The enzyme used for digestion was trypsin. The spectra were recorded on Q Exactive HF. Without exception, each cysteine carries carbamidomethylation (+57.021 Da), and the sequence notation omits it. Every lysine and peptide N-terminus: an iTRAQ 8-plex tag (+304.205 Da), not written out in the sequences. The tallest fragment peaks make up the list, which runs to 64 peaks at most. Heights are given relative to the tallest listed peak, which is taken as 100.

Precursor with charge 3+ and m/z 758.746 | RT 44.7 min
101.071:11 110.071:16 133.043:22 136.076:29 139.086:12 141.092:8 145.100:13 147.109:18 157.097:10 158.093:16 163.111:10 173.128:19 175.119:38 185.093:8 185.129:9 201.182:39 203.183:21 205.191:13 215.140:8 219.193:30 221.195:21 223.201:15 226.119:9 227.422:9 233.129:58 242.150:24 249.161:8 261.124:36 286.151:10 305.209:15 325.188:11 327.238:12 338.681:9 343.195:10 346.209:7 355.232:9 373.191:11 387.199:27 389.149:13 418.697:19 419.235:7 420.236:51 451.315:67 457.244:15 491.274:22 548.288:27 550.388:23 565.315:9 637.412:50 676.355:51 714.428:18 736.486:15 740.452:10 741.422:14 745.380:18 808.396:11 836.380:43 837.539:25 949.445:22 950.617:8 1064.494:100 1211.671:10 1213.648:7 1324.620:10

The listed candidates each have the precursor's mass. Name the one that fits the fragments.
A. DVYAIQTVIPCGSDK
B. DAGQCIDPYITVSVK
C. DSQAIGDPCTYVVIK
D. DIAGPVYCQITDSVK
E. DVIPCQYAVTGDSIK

B
b and y ions matched in the spectrum: 2 for A, 13 for B, 2 for C, 4 for D and 2 for E.

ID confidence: 0.99
Annotated peaks: 101.071 (imm(Q)), 133.043 (imm(C(cam))), 136.076 (imm(Y)), 305.209 (cleaved tag), 389.149 (int(CID)), 420.236 (b1), 451.315 (y1), 491.274 (b2), 548.288 (b3), 550.388 (y2), 637.412 (y3), 676.355 (b4), 736.486 (y4), 836.380 (b5), 837.539 (y5), 950.617 (y6), 1064.494 (b7), 1324.620 (b9)